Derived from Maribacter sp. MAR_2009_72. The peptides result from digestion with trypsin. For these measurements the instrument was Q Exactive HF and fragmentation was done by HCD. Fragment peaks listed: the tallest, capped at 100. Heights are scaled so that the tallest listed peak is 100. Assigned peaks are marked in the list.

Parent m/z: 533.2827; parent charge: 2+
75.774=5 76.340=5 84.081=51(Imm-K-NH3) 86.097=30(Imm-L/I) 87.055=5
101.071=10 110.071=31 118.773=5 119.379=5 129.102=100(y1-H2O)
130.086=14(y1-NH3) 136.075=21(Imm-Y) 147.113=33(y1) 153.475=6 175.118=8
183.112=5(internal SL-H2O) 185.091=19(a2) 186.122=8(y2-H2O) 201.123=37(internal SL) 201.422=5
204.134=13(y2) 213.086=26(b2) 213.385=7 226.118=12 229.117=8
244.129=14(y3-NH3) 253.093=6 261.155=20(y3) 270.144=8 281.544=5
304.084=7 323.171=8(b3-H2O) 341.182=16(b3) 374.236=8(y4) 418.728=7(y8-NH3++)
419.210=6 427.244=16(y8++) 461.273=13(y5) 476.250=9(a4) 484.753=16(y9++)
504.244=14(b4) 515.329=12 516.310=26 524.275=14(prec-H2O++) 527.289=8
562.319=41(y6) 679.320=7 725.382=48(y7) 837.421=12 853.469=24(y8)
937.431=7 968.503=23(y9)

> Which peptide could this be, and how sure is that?
PDKYTSLGGK
Confidence: 99%

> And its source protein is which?
ATP-dependent zinc metalloprotease FtsH (ftsH, A0A1H4J9T0, Maribacter dokdonensis), residues 218 to 227; the same sequence is also encoded elsewhere (other genes: 1).

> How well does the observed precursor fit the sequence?
The computed m/z is 533.2824; the error is therefore +0.6 ppm.